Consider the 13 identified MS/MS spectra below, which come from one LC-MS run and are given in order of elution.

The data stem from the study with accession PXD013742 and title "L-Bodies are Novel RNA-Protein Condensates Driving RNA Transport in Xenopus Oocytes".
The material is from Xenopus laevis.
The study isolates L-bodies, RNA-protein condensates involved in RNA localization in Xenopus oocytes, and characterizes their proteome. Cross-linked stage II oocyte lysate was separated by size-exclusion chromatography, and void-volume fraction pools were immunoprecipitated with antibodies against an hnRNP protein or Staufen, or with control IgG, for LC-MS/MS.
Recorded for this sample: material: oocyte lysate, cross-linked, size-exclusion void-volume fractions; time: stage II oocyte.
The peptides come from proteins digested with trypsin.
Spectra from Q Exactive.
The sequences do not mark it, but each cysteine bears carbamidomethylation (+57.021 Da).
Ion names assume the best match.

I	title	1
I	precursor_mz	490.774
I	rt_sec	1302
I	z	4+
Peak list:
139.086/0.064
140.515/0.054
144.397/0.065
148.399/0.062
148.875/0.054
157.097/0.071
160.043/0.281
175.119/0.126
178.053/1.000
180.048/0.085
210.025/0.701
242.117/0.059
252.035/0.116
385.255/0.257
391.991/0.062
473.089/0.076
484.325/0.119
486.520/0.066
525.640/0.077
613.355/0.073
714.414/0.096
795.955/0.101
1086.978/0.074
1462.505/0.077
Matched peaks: 175.12 -> y1 +R, 385.26 -> y3 +PL, 484.33 -> y4 +V, 714.41 -> y6 +TE, 795.96 -> y15++, 486.52 -> precursor-NH3++++
Putative IDs:
#1 QGSPGAAARPKPQTEVPLR [90%]
Modifications: none
Elemental formula: C84H142N28O26
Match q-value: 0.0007

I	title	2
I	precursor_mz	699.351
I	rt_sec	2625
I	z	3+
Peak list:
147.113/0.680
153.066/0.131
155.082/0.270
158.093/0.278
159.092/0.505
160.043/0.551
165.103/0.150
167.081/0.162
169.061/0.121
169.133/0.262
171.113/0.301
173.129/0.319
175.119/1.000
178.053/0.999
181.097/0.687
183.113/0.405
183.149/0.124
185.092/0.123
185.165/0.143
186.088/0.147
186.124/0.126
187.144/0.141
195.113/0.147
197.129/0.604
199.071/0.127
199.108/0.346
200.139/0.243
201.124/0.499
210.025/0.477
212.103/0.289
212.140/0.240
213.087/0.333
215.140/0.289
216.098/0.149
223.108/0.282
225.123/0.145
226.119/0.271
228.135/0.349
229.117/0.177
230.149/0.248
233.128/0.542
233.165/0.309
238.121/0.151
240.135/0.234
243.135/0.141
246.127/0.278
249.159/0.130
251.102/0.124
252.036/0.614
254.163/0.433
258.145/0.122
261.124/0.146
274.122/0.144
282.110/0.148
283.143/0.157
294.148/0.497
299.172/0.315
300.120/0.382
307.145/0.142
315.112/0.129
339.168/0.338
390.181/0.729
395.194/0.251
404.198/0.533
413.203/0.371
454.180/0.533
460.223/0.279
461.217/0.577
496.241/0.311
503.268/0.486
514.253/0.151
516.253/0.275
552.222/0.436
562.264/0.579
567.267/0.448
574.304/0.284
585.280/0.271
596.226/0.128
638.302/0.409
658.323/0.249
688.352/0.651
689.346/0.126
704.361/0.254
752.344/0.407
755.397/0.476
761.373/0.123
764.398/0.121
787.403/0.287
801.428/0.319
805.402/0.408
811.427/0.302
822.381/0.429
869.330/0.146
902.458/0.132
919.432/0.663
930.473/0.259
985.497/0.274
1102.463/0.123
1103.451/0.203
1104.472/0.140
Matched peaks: 147.11 -> y1 +K, 294.15 -> y2 +M[Oxidation], 454.18 -> y3 +C, 567.27 -> y4 +L, 638.30 -> y5 +A, 752.34 -> y6 +N, 195.11 -> b3++ +KYP, 704.36 -> b6 +DSI, 805.40 -> b7 +T, 902.46 -> b8 +P, 230.15 -> y2-CH4SO, 390.18 -> y3-CH4SO, 503.27 -> y4-CH4SO, 574.30 -> y5-CH4SO, 801.43 -> y7-CH4SO, 930.47 -> y8-CH4SO, 787.40 -> b7-H2O, 985.50 -> b9-H2O
Putative IDs:
#1 KYPDSITPTVELNALCM[Oxidation]K [90%]
Modifications: oxidation on M17
Elemental formula: C91H150N22O30S2
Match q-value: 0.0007

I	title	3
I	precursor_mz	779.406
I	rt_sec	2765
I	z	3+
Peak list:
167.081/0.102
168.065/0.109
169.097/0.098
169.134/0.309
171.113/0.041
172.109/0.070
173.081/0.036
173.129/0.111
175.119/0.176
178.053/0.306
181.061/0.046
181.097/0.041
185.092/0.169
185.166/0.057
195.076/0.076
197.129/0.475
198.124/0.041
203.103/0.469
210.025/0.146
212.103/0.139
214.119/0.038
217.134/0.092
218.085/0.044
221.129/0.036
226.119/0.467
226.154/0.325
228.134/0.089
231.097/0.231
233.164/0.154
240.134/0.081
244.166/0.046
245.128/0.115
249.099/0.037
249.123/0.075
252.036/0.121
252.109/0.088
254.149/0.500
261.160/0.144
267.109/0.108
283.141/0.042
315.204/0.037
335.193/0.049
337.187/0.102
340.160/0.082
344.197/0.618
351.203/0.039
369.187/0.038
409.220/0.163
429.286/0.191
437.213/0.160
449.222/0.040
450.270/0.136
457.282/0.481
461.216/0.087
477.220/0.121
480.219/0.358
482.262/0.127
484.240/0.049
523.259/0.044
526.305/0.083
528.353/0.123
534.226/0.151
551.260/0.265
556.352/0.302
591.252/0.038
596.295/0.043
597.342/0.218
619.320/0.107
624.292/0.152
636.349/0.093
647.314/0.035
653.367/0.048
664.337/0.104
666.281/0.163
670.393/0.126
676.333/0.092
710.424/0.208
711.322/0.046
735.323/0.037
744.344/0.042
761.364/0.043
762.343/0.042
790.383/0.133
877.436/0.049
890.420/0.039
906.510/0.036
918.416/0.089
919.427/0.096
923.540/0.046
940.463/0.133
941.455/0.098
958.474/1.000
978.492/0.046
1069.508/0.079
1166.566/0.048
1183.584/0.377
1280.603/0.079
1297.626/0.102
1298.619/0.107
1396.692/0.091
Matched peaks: 335.19 -> y3 +STK, 482.26 -> y4 +F, 619.32 -> y5 +H, 790.38 -> y7 +NG, 958.47 -> y9 +PA, 1183.58 -> y11 +PQ, 1297.63 -> y12 +N, 1396.69 -> y13 +V, 231.10 -> b2 +TE, 484.24 -> b5 +PGV, 940.46 -> y9-H2O, 941.46 -> y9-NH3, 1069.51 -> y10-NH3, 1166.57 -> y11-NH3, 1280.60 -> y12-NH3, 203.10 -> a2, 254.15 -> int. PGV, 283.14 -> int. PAN, 340.16 -> int. NPQ, 344.20 -> int. PVF, 351.20 -> int. PGVP, 437.21 -> int. NPQP, 450.27 -> int. PGVPV, 457.28 -> int. PVFL, 477.22 -> int. PANGH, 556.35 -> int. PVFLV, 597.34 -> int. PGVPVF, 624.29 -> int. PANGHF, 670.39 -> int. PVFLVN, 1298.62 -> y12 isotope
Putative IDs:
#1 TEPGVPVFLVNPQPANGHFSTK [99%]
Modifications: none
Elemental formula: C107H162N28O31
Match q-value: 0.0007

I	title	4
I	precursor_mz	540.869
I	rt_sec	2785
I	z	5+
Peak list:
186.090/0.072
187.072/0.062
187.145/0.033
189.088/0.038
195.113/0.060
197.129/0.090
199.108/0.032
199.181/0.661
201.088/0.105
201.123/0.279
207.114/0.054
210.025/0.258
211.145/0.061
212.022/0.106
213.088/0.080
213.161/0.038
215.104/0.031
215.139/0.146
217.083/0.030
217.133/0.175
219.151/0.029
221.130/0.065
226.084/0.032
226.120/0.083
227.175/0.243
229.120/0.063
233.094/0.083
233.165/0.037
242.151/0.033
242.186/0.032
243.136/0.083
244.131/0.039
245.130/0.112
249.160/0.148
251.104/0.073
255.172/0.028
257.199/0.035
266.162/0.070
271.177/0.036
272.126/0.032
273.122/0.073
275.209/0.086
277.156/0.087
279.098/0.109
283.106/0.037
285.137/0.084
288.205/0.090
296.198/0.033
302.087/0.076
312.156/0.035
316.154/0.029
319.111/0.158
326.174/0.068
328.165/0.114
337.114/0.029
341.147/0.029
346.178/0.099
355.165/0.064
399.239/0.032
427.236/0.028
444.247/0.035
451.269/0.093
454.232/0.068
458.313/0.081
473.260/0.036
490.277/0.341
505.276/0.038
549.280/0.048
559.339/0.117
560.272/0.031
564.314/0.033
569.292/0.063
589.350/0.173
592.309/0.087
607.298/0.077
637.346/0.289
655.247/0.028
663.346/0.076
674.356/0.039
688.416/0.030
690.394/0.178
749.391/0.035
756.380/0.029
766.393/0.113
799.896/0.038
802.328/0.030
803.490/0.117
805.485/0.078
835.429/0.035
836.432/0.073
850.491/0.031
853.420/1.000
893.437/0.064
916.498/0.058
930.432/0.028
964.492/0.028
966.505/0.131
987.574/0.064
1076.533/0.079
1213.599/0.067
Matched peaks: 275.21 -> y2 +KK, 559.34 -> y4 +FH, 674.36 -> y5 +D, 916.50 -> y7 +IE, 1076.53 -> y8 +C, 1213.60 -> y9 +H, 607.30 -> y9++, 756.38 -> y12++ +GQI, 799.90 -> y13++ +S, 835.43 -> y14++ +A, 201.12 -> b2 +SL, 316.15 -> b3 +D, 569.29 -> b6 +GVP, 257.20 -> y2-H2O, 355.17 -> b4-H2O, 454.23 -> b5-H2O
Putative IDs:
#1 SLDGVPFTVDASGQIHCIEDFHKK [90%]
Modifications: only the fixed ones
Elemental formula: C119H182N32O38S
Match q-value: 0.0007

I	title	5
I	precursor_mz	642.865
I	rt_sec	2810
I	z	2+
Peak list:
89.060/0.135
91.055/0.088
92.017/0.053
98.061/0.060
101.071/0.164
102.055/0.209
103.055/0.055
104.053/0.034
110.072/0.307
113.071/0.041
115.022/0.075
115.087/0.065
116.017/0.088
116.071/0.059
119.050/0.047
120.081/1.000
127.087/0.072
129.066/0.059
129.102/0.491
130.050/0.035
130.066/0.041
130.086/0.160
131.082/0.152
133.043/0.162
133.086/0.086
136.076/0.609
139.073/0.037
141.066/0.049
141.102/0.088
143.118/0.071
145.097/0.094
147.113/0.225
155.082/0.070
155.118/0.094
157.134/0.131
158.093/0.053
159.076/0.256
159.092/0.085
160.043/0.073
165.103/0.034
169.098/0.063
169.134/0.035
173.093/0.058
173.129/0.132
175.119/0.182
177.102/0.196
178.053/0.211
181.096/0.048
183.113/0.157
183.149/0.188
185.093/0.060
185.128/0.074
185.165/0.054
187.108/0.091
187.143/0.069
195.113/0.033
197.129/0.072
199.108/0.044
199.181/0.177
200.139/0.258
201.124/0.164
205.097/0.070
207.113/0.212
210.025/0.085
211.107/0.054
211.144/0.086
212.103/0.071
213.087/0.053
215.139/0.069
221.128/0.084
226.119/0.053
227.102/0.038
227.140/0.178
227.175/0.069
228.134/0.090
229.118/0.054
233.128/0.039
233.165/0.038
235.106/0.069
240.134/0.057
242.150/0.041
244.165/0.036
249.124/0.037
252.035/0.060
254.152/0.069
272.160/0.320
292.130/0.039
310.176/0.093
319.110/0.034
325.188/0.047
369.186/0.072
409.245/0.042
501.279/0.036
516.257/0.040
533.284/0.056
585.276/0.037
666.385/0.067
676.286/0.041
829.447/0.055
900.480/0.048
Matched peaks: 147.11 -> y1 +K, 310.18 -> y2 +Y, 409.25 -> y3 +V, 666.39 -> y6 +GSL, 829.45 -> y7 +Y, 900.48 -> y8 +A, 159.08 -> b2 +SA, 272.16 -> b3 +L, 129.10 -> y1-H2O, 130.09 -> y1-NH3, 141.07 -> b2-H2O, 254.15 -> b3-H2O, 131.08 -> a2, 244.17 -> a3, 292.13 -> int. AYG, 136.08 -> Imm-Y
Putative IDs:
#1 SALLAYGSLVYK [99%]
Modifications: none
Elemental formula: C61H97N13O17
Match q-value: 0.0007

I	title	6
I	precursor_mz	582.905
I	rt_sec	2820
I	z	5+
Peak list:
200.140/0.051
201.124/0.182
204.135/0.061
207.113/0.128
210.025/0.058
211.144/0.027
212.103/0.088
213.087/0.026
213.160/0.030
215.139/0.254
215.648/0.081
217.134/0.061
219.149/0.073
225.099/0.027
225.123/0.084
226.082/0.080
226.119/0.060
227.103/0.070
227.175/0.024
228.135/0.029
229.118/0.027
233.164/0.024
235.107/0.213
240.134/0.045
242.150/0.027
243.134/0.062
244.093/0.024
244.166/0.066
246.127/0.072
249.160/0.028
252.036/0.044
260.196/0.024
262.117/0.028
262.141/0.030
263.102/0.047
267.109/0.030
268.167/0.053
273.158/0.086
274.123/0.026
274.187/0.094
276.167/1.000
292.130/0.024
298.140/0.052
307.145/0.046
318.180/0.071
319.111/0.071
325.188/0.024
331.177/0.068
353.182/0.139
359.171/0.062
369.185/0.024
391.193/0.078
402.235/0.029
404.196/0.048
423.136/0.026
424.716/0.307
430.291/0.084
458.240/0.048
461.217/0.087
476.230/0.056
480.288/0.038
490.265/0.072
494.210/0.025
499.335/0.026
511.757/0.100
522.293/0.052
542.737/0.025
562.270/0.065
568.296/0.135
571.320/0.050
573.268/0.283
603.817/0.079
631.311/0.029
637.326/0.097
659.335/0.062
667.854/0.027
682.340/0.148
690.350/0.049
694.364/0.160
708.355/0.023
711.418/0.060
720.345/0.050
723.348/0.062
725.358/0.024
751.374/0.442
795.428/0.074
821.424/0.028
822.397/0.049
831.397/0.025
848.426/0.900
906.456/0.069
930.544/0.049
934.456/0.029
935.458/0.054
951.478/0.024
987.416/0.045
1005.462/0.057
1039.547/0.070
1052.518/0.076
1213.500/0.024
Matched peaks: 430.29 -> y3 +VRR, 215.65 -> y3++, 273.16 -> y4++ +D, 951.48 -> y7 +NEY, 476.23 -> y7++, 511.76 -> y8++ +A, 568.30 -> y9++ +I, 603.82 -> y10++ +A, 667.85 -> y11++ +Q, 215.14 -> b2 +TL, 934.46 -> y7-NH3, 1005.46 -> y8-NH3, 659.34 -> y11-NH3++, 631.31 -> b11-NH3++, 244.17 -> a3
Putative IDs:
#1 TLGPSHWEKIEAINQAIANEYDVRR [90%]
Modifications: none
Elemental formula: C128H200N38O40
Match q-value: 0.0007
Probably co-isolated: LGFPGGFVDTR (2+), giving 276.17 -> y2, 318.18 -> b3, 391.19 -> y3, 490.27 -> y4, 751.37 -> y7, 848.43 -> y8, 1052.52 -> y10

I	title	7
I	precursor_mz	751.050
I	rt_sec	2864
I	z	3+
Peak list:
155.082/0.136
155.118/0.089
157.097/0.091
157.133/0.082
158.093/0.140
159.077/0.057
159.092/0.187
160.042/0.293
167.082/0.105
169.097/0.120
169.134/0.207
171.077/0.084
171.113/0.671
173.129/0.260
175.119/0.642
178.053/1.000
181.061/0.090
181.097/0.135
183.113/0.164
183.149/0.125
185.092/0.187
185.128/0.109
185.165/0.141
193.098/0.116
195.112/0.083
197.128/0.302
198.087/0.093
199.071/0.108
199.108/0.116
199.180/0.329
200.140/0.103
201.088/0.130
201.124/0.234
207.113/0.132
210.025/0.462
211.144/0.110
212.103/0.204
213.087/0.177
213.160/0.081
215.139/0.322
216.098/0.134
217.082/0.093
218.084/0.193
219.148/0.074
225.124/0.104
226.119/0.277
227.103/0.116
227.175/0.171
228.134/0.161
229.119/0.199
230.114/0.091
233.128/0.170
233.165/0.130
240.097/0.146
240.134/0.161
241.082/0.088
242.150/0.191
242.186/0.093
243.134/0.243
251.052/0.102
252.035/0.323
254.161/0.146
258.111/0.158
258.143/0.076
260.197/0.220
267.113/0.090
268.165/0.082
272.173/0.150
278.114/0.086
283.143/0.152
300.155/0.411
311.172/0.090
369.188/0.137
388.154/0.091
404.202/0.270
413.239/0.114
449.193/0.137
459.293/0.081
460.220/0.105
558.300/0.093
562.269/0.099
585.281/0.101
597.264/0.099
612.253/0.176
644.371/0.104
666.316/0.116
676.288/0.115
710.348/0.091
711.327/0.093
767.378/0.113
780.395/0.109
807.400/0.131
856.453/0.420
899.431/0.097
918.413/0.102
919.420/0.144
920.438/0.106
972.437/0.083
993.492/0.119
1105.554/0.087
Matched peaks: 260.20 -> y2 +IK, 459.29 -> y4 +AQ, 644.37 -> y6 +NA, 856.45 -> y8 +PD, 171.11 -> b2 +AV, 300.16 -> b3 +E, 413.24 -> b4 +L, 242.19 -> y2-H2O
Putative IDs:
#1 AVELLQEFAEQHPDNAAQIK [90%]
Modifications: none
Elemental formula: C99H155N27O33
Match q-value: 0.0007

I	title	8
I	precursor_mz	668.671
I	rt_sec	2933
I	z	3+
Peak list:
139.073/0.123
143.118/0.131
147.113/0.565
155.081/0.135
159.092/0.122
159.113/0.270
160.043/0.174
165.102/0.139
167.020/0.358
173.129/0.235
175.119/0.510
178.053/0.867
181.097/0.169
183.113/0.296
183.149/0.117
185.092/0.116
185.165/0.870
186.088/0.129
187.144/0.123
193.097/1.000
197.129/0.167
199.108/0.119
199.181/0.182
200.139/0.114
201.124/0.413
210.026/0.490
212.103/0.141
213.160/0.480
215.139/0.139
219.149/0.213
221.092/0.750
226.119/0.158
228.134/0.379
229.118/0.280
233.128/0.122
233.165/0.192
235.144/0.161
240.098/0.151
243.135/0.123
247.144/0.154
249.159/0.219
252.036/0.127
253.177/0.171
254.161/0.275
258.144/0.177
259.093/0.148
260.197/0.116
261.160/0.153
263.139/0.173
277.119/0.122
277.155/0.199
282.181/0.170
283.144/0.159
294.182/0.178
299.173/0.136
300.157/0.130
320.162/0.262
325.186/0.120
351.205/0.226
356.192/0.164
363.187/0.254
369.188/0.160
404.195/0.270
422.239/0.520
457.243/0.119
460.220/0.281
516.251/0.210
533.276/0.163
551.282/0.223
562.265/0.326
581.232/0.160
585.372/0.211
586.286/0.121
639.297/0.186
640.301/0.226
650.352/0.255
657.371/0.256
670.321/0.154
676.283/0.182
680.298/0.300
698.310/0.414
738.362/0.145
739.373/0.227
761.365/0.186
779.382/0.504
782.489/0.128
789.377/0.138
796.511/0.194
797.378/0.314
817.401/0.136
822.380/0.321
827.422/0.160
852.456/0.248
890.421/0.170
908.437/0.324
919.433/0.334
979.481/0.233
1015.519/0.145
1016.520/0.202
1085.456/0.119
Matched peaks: 147.11 -> y1 +K, 294.18 -> y2 +F, 351.21 -> y3 +G, 422.24 -> y4 +A, 551.28 -> y5 +E, 650.35 -> y6 +V, 908.44 -> y8 +EE, 698.31 -> b7, 797.38 -> b8 +V, 277.16 -> y2-NH3, 533.28 -> y5-H2O, 890.42 -> y8-H2O, 581.23 -> b6-H2O, 680.30 -> b7-H2O, 979.48 -> b10-H2O
Putative IDs:
#1 ESTHSGVVLSVEEVEAGFK [99%]
Modifications: none
Elemental formula: C87H138N22O32
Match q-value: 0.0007

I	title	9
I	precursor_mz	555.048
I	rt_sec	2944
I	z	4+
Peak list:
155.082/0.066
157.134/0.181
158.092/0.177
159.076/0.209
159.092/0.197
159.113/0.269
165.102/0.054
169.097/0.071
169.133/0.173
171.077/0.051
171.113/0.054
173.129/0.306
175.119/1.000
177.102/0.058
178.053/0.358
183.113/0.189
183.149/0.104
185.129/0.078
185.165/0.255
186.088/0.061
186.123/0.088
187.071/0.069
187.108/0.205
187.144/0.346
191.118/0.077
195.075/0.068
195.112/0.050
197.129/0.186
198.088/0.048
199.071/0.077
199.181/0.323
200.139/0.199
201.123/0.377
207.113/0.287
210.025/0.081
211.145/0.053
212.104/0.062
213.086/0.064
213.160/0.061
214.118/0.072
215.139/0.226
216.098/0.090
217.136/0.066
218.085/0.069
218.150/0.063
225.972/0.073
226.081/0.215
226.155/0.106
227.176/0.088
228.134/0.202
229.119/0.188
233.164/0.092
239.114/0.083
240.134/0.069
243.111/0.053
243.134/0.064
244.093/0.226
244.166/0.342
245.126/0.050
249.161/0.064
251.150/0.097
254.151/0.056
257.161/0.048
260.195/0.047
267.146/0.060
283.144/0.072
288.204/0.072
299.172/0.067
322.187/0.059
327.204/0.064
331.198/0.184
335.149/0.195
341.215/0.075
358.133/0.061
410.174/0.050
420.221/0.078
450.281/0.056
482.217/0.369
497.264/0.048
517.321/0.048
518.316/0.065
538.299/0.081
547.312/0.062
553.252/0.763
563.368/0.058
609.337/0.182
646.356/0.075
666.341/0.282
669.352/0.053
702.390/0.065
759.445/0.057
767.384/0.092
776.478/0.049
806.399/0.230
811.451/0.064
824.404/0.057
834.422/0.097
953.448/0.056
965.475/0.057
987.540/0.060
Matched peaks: 175.12 -> y1 +R, 335.15 -> y2 +C, 482.22 -> y3 +F, 553.25 -> y4 +A, 666.34 -> y5 +L, 767.38 -> y6 +T, 824.40 -> y7 +G, 200.14 -> b2 +AK, 450.28 -> b4 +HL, 563.37 -> b5 +L, 776.48 -> b7 +NV, 158.09 -> y1-NH3, 806.40 -> y7-H2O, 183.11 -> b2-NH3, 217.14 -> b4-NH3++, 759.45 -> b7-NH3, 327.20 -> int. LNV, 358.13 -> int. NEN
Putative IDs:
#1 AKHLLNVINENFGTLAFCR [99%]
Modifications: only the fixed ones
Elemental formula: C99H157N29O27S
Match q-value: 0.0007

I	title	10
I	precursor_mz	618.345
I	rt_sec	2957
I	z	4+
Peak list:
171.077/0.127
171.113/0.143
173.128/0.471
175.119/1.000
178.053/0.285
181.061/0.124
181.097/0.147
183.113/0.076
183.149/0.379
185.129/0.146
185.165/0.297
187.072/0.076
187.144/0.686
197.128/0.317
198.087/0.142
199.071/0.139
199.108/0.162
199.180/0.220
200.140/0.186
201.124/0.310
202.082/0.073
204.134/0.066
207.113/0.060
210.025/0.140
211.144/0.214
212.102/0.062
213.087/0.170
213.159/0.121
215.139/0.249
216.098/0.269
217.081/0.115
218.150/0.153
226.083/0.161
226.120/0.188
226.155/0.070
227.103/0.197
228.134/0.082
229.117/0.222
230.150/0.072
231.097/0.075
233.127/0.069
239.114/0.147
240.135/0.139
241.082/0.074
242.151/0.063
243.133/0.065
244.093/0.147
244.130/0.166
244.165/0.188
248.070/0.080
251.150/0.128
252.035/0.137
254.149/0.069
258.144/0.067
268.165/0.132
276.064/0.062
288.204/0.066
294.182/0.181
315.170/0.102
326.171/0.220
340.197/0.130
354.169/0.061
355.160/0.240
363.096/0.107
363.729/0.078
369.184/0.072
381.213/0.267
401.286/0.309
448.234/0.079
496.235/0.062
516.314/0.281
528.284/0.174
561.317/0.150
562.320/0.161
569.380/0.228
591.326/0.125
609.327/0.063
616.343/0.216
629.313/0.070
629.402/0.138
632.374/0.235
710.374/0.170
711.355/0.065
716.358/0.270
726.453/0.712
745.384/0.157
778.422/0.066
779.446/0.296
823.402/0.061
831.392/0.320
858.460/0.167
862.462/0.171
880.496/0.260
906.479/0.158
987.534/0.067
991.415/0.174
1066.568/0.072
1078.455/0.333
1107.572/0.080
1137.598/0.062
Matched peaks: 175.12 -> y1 +R, 288.20 -> y2 +L, 401.29 -> y3 +L, 516.31 -> y4 +D, 629.40 -> y5 +L, 726.45 -> y6 +P, 363.73 -> y6++, 778.42 -> b7, 906.48 -> b8 +Q, 239.11 -> b4-H2O++
Putative IDs:
#1 HNKDLVAQPEQVNTGLPLDLLR [90%]
Modifications: none
Elemental formula: C108H180N32O34
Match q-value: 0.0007

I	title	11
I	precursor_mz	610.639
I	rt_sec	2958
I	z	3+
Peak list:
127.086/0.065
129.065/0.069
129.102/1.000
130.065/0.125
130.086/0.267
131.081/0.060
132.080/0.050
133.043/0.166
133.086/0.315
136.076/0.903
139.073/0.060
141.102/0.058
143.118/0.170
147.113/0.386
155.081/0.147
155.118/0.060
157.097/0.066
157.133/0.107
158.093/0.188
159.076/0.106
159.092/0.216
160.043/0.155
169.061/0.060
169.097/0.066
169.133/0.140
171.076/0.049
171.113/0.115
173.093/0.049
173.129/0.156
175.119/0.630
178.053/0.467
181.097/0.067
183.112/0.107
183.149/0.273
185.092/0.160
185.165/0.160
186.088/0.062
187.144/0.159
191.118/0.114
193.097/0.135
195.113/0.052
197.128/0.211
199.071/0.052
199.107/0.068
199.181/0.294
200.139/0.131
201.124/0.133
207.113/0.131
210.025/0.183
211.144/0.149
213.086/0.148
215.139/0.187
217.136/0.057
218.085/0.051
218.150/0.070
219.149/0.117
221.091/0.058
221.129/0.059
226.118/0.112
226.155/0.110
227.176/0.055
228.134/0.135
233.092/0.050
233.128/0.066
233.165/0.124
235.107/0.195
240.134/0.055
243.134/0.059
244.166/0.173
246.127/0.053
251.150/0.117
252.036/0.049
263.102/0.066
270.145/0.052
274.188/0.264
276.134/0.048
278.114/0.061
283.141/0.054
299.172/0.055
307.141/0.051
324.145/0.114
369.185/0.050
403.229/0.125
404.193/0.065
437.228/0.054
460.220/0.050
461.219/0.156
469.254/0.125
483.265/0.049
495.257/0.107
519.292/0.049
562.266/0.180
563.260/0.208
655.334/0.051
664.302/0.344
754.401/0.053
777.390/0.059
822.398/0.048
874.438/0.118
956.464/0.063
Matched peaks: 175.12 -> y1 +R, 274.19 -> y2 +V, 403.23 -> y3 +E, 563.26 -> y4 +C, 664.30 -> y5 +T, 777.39 -> y6 +L, 874.44 -> y7 +P, 469.25 -> b4, 655.33 -> b5 +W, 754.40 -> b6 +V, 956.46 -> b8 +SD, 158.09 -> y1-NH3, 324.15 -> y5-NH3++, 191.12 -> a2, 133.04 -> Imm-C(cam), 159.09 -> Imm-W
Putative IDs:
#1 AFIHWVSDPLTCEVR [99%]
Modifications: only the fixed ones
Elemental formula: C83H124N22O23S
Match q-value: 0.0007

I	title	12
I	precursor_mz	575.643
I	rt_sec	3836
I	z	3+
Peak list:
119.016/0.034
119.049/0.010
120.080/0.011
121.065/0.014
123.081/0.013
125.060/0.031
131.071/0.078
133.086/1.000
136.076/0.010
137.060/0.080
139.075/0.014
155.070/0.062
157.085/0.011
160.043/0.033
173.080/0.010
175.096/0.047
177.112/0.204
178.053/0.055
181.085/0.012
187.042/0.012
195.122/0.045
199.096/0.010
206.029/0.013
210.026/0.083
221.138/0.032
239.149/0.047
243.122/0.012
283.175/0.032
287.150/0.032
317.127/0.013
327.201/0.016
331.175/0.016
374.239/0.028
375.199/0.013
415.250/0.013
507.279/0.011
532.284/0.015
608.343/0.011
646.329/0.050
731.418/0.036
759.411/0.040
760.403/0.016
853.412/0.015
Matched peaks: 374.24 -> y4, 608.34 -> y6 +AY, 853.41 -> y8 +NM, 532.28 -> b4, 646.33 -> b5 +N, 759.41 -> b6 +L, 287.15 -> b2-NH3, 731.42 -> a6, 120.08 -> Imm-F, 136.08 -> Imm-Y
Putative IDs:
#1 FRLDNLLNMAYGGIK [90%]
Modifications: none
Elemental formula: C78H125N21O21S
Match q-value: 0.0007

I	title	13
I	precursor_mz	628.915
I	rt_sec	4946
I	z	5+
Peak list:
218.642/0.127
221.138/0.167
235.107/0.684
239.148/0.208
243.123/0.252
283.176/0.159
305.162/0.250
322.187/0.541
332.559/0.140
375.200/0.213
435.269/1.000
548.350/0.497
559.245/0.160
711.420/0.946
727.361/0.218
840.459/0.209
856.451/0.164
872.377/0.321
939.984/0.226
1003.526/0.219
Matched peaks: 322.19 -> y2 +FR, 435.27 -> y3 +I, 548.35 -> y4 +I, 711.42 -> y5 +Y, 840.46 -> y6 +E, 1003.53 -> y7 +Y, 939.98 -> y15++, 235.11 -> b2 +SF, 305.16 -> y2-NH3, 872.38 -> b8-H2O
Putative IDs:
#1 SFGTEDRPTDRPAPPREEVYEYIIFR [90%]
Modifications: none
Elemental formula: C141H210N38O44
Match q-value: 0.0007